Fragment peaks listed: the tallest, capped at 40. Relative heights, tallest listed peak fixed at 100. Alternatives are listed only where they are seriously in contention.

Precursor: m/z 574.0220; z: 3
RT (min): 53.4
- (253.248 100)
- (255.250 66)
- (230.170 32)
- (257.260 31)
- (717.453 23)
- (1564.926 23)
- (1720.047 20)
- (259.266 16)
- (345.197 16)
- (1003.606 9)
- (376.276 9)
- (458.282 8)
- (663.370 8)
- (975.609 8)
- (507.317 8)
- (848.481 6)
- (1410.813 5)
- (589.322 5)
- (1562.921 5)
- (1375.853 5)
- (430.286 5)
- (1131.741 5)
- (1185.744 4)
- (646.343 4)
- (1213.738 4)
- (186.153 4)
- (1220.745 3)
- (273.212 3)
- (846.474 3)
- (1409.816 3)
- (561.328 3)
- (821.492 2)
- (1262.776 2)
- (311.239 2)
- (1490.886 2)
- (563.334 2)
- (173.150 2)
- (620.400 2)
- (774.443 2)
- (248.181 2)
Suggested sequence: (tmt)-DLMGK(tmt)PLMK(tmt) (confidence 0.99)
Precursor mass error: +2.7 ppm
Matched intensity: 37%
Bond coverage: 8 of 8
Measured neutral mass: 1719.044 Da
Interpreted peaks:
230.17	tag ion
345.20	b1
376.28	y1
430.29	a2
458.28	b2
507.32	y2
561.33	a3
589.32	b3
620.40	y3
646.34	b4
717.45	y4
975.61	a5
1003.61	b5
1131.74	y6
1185.74	a7
1213.74	b7
1262.78	y7
1375.85	y8
1720.05	precursor

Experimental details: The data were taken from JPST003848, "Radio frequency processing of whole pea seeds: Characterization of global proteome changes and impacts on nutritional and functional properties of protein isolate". This sample is of Lathyrus oleraceus subsp. oleraceus origin. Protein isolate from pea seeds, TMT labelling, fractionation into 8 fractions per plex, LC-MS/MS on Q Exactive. Conditions of this sample: material: seed protein isolate. Protease: trypsin. Source instrument: Q Exactive.